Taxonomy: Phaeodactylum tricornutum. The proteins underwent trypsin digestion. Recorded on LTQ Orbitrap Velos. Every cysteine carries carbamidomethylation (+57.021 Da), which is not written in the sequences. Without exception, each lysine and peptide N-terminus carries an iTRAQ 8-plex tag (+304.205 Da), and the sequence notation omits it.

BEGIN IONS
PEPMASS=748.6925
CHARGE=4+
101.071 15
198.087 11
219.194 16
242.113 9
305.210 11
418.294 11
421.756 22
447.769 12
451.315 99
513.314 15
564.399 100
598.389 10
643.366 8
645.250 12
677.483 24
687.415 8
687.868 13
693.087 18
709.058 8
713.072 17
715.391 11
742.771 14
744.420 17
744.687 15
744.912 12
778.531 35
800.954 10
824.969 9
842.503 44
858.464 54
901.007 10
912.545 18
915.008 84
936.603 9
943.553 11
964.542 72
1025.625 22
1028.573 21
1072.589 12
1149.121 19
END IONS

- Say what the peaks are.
  y1 at 451.32, y2 at 564.40, y3 at 677.48, y4 at 778.53, y6 at 936.60, b1 at 418.29, b9++ at 687.87, b10++ at 744.42, b11++ at 800.95, b12++ at 858.46, b13++ at 915.01, b14++ at 964.54, b15++ at 1028.57, y10-H2O++ at 687.42, b18-H2O++ at 1149.12, immonium Q at 101.07, cleaved tag at 305.21

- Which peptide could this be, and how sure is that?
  {"IYSEVNNIHILDLVQSATLLK": 0.99}

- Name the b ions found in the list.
  b1, b9, b10, b11, b12, b13, b14 and b15.

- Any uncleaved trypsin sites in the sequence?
  None were missed.

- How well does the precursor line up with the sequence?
  From the calculated m/z, 748.6889, an error of +4.8 ppm follows.